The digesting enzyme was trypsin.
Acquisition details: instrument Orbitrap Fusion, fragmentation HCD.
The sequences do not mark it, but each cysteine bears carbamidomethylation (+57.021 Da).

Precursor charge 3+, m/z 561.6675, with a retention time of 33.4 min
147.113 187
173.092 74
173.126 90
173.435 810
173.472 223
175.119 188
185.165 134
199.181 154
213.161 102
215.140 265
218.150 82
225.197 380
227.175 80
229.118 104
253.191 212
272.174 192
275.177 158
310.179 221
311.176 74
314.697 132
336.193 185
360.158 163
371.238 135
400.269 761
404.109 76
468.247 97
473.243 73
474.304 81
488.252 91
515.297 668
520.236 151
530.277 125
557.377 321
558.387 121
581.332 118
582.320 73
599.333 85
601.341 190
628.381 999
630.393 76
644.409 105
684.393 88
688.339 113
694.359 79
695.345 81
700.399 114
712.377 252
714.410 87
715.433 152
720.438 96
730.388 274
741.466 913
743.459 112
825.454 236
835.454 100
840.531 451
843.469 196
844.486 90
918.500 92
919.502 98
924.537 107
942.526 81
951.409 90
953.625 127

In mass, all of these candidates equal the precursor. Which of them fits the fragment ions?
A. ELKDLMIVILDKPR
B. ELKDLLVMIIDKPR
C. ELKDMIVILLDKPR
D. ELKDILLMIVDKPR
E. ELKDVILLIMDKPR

A.

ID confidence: 0.99
Peak assignments: 175.12 [y1], 185.17 [internal-IV-CO], 199.18 [internal-IL-CO], 213.16 [internal-IV], 215.14 [a2], 227.18 [internal-IL], 229.12 [internal-DL], 272.17 [y2], 314.70 [y5++], 360.16 [internal-DLM], 371.24 [y6++], 400.27 [y3], 468.25 [b4-H2O], 473.24 [internal-DLMI], 515.30 [y4], 581.33 [b5-H2O], 582.32 [b5-NH3], 599.33 [b5], 628.38 [y5], 712.38 [b6-H2O], 730.39 [b6], 741.47 [y6], 825.45 [b7-H2O], 840.53 [y7], 843.47 [b7], 924.54 [b8-H2O], 942.53 [b8], 953.63 [y8]